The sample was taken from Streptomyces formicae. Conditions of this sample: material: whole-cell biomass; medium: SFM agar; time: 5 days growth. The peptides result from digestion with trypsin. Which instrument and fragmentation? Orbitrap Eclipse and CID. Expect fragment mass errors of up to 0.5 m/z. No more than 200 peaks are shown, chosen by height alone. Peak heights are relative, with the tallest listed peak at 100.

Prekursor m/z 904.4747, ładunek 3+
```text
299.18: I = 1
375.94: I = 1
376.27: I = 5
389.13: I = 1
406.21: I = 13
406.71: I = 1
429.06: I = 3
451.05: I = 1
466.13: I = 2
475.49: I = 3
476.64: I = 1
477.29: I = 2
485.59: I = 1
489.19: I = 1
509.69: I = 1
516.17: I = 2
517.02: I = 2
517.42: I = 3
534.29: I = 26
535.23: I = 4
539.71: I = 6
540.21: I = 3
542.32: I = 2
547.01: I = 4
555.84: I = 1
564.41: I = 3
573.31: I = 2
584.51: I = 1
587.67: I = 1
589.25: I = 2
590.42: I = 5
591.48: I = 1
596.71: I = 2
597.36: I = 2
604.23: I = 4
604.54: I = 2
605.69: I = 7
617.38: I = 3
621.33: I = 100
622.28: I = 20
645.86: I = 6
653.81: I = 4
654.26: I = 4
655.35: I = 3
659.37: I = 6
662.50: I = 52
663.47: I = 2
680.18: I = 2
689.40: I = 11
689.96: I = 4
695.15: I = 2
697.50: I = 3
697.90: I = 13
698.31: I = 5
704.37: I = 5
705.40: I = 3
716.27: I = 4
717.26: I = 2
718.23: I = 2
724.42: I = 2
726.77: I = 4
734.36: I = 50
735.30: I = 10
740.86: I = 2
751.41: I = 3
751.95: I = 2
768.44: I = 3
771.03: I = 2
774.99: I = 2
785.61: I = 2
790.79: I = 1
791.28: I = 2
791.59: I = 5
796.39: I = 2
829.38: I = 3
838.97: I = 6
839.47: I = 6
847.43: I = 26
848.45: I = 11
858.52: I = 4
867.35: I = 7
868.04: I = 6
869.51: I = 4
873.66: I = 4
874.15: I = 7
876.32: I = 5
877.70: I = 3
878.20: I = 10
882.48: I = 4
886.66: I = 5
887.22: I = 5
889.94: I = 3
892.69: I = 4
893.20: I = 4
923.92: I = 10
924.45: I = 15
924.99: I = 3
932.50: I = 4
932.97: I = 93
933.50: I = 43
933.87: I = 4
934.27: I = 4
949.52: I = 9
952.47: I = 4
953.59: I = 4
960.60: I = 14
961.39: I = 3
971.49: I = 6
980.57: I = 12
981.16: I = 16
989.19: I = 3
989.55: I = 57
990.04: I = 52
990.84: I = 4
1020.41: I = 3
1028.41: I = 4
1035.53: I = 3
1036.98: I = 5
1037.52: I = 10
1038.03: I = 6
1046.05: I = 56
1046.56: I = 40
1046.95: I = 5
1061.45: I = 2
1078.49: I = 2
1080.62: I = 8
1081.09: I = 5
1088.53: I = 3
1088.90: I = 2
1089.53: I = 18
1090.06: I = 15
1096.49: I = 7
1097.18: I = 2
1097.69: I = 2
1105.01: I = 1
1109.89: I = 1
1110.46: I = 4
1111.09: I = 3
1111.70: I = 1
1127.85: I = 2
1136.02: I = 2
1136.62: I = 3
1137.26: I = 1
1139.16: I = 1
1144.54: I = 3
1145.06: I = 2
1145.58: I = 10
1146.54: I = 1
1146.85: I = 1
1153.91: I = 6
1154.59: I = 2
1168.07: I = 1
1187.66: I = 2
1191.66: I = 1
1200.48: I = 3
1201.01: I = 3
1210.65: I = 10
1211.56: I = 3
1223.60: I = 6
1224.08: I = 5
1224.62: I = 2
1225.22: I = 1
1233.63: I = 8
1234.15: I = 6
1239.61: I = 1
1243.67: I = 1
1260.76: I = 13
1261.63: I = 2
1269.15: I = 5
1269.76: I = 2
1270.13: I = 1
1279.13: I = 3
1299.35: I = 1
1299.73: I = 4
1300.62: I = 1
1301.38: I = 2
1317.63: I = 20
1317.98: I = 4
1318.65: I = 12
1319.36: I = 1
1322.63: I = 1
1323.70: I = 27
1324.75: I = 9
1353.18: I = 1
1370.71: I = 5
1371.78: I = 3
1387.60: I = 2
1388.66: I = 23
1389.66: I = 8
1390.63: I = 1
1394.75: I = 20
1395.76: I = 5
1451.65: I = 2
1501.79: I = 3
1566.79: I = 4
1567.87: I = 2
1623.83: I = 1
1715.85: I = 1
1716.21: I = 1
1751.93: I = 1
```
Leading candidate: (+304.21)-ATLNSGTFNIAGDGQLLLSQC(+57.02)AR, 99%
Chemical formula: C109[13C]7H192N32[15N]2O38S | Theoretical neutral mass: 2710.4033 Da | Mass error: -0.4 ppm | Matched intensity: 54% | Bond coverage: 18 of 22 | Protein match: Putative epimerase (KY5_4533, A0A291QCW8) | Protein positions: 226-248 | Organism: Streptomyces formicae | Residues whose order the peaks leave open: T2-L3, G6-T7, F8-N9, G12-D13
Annotation:
376.27  b1
406.21  y3
534.29  y4
535.23  y4 isotope
590.42  b3
591.48  b3 isotope
604.23  y5-NH3
621.33  y5
622.28  y5 isotope
659.37  y12^2
662.50  b10^2
697.90  b11^2
704.37  b4
734.36  y6
735.30  y6 isotope
751.41  y14^2
791.59  b5
847.43  y7
932.97  b16^2 or y17^2
949.52  b7
960.60  y8
980.57  b17-H2O^2
989.55  b17^2
1037.52  b18-H2O^2 or b18-NH3^2
1046.05  b18^2
1088.53  y9
1089.53  b19^2
1145.58  y10
1146.54  y10 isotope
1210.65  b9
1211.56  b9 isotope
1233.63  b21^2
1269.15  b22^2
1317.63  y12
1323.70  b10
1324.75  b10 isotope
1388.66  y13
1389.66  y13 isotope
1394.75  b11
1395.76  b11 isotope
1501.79  y14
1566.79  b13
1567.87  b13 isotope